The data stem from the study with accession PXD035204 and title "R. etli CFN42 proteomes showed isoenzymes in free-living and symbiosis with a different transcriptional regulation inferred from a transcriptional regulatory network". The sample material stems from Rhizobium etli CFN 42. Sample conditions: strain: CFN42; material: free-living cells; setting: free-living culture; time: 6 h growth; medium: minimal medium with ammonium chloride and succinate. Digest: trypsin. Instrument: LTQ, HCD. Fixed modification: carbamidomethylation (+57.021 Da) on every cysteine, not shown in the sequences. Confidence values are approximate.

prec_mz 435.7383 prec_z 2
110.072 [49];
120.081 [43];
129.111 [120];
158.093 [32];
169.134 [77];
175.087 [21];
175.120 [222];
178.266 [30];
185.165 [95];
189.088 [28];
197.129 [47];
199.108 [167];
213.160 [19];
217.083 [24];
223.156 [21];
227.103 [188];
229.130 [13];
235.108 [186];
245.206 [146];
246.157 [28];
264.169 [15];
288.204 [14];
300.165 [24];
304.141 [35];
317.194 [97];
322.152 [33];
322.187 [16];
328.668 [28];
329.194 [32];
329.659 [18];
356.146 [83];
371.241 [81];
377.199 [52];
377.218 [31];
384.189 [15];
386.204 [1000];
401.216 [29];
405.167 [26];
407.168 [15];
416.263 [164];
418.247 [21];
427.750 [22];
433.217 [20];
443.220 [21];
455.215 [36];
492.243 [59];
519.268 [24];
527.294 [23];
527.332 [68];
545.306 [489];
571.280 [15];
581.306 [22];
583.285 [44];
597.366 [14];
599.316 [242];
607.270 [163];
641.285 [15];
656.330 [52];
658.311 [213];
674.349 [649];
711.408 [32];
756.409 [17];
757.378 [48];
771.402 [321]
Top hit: VPEEVAAR, near certain
Mods: none; Elemental formula: C37H63N11O13; Matched intensity: 62%; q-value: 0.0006; From protein: Replication-associated recombination protein A (RHE_CH01708, Q2K9I3); Organism: Rhizobium etli; Measured neutral mass: 869.462 Da; Stretches of unproven order: none
Matched peaks: 158.093 y_1-NH3 | 169.134 a_2 | 175.120 y_1 | 197.129 b_2 | 199.108 int PE-CO | 227.103 int PE | 229.130 y_2-NH3 | 246.157 y_2 | 300.165 y_3-NH3 | 317.194 y_3 | 356.146 int PEE | 377.199 y_7-H2O^2+ | 386.204 y_7^2+ | 416.263 y_4 | 455.215 b_4 | 527.294 y_5-H2O | 545.306 y_5 | 674.349 y_6 | 771.402 y_7